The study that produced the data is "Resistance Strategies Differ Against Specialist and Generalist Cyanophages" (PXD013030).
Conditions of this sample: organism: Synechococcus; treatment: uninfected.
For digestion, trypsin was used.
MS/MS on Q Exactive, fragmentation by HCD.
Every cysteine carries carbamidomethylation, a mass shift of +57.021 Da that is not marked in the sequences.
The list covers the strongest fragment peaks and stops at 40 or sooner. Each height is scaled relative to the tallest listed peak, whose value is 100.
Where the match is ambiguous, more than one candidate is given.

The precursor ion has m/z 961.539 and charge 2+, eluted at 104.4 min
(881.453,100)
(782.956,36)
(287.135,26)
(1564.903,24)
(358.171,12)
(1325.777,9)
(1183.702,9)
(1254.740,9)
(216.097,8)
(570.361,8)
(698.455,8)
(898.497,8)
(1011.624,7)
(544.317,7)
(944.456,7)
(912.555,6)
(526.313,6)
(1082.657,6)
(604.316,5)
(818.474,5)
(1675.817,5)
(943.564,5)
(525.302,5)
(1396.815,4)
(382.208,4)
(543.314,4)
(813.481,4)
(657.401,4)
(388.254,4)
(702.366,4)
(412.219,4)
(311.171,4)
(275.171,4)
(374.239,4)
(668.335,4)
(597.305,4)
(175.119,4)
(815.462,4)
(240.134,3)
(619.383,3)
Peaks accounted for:
275.171  y2 +QK
374.239  y3 +V
570.361  y5 +PV
698.455  y6 +K
813.481  y7 +D
912.555  y8 +V
1011.624  y9 +V
1082.657  y10 +A
1183.702  y11 +T
1254.740  y12 +A
1325.777  y13 +A
1396.815  y14 +A
1564.903  y16 +PA
782.956  y16 2+
818.474  y17 2+ +A
216.097  b2 +TN
287.135  b3 +A
358.171  b4 +A
597.305  b7 +PAA
668.335  b8 +A
240.134  int AAP
311.171  int AAPA
382.208  int PAAAA
Candidate peptides:
* TNAAPAAAATAVVDKPVVQK	99%
Modifications: none | Share of listed intensity explained: 54% | Bonds covered: 15 of 19 | Stretches of unproven order: T1-N2, P5-A6, P16-V17, Q19-K20